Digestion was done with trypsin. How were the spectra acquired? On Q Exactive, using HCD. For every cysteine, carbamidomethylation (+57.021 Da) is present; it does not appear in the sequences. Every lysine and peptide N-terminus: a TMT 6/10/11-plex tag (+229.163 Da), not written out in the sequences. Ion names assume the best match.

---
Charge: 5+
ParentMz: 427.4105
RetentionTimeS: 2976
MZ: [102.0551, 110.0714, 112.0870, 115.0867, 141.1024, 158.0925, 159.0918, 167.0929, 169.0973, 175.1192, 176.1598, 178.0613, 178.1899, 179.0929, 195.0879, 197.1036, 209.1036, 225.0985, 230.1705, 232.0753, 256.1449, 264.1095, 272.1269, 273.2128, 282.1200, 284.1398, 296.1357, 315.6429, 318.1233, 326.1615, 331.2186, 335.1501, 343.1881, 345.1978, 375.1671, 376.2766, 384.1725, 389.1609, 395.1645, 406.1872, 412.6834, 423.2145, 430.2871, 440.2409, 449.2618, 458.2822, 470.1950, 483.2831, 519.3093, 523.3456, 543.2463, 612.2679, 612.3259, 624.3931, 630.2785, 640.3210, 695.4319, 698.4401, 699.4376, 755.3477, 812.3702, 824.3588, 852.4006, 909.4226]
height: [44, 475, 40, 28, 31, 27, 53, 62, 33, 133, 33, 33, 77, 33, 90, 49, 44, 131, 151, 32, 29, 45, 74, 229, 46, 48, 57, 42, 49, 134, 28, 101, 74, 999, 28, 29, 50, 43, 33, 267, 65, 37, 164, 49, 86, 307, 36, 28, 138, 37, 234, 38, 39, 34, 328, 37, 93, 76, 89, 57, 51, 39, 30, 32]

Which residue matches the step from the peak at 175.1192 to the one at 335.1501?
gap=160.0309; residue=cysteine (C) with carbamidomethylation; residue mass=160.0306

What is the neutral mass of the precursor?
Computed: 2132.016 Da. Method: (m/z − 1.00728) × 5.

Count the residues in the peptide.
Peptide length = 16 residues.

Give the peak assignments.
175.1192 [y1 +R], 335.1501 [y2 +C], 406.1872 [y3 +A], 543.2463 [y4 +H], 272.1269 [y4(2+)], 630.2785 [y5 +S], 315.6429 [y5(2+)], 384.1725 [y6(2+) +H], 824.3588 [y7 +G], 412.6834 [y7(2+)], 470.1950 [y8(2+) +D], 345.1978 [b1 +D], 458.2822 [b2 +L], 449.2618 [b5(2+) +PWR], 158.0925 [y1-NH3], 318.1233 [y2-NH3], 389.1609 [y3-NH3], 612.2679 [y5-H2O], 375.1671 [y6-H2O(2+)], 430.2871 [a2], 141.1024 [int. PA-CO], 167.0929 [int. GH-CO], 169.0973 [int. PA], 195.0879 [int. GH], 197.1036 [int. HS-CO], 209.1036 [int. HA], 225.0985 [int. HS], 232.0753 [int. AC], 256.1449 [int. PW-CO], 264.1095 [int. GHS-H2O], 282.1200 [int. GHS], 284.1398 [int. PW], 296.1357 [int. SHA], 343.1881 [int. WR], 440.2409 [int. PWR], 102.0551 [imm(E)], 110.0714 [imm(H)], 112.0870 [imm(R-NH3)], 159.0918 [imm(W)], 230.1705 [cleaved tag]

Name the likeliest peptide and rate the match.
  DLPWRPAEDGHSHACR [near certain, 99%]

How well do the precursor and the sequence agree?
m/z calculated: 427.4107. Resulting error: -0.6 ppm.

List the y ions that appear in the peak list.
y1, y2, y3, y4, y5, y6, y7 and y8.